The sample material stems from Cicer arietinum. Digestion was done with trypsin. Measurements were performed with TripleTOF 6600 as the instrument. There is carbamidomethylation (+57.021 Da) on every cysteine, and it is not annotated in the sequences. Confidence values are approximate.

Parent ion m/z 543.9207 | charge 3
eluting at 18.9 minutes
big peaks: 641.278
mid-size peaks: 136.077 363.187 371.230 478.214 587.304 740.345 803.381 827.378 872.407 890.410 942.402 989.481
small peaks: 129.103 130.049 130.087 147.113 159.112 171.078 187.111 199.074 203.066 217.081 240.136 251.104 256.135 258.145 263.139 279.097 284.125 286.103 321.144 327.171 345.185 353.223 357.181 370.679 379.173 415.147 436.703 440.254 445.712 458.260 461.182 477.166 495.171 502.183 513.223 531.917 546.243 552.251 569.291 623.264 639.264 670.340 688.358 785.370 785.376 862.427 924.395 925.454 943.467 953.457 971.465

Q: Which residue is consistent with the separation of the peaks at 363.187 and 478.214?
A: The distance between the peaks is 115.027, which fits the residue mass of aspartate (D), 115.027.

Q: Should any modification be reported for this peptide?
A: Nope.

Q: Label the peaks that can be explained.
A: 147.113 is y1 +K; 363.187 is y3 +SE; 478.214 is y4 +D; 641.278 is y5 +Y; 321.144 is y5 2+; 740.345 is y6 +V; 370.679 is y6 2+; 827.378 is y7 +S; 942.402 is y8 +D; 258.145 is b2 +KE; 371.230 is b3 +L; 458.260 is b4 +S; 587.304 is b5 +E; 688.358 is b6 +T; 803.381 is b7 +D; 890.410 is b8 +S; 445.712 is b8 2+; 989.481 is b9 +V; 129.103 is y1-H2O; 130.087 is y1-NH3; 461.182 is y4-NH3; 623.264 is y5-H2O; 924.395 is y8-H2O; 513.223 is y9-H2O 2+; 240.136 is b2-H2O; 353.223 is b3-H2O; 440.254 is b4-H2O; 569.291 is b5-H2O; 670.340 is b6-H2O; 785.370 is b7-H2O; 872.407 is b8-H2O; 436.703 is b8-H2O 2+; 971.465 is b9-H2O; 203.066 is int. DS; 217.081 is int. SE; 251.104 is int. YD-CO; 263.139 is int. VY; 279.097 is int. YD; 495.171 is int. YDSE; 136.077 is immonium Y

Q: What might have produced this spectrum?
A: KELSETDSVYDSEK, 99%

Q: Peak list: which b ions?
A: b2, b3, b4, b5, b6, b7, b8 and b9.

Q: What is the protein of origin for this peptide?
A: RuBisCO large subunit-binding protein subunit alpha, chloroplastic (LOC101503231, A0A1S2YKM3), residues 397 to 410.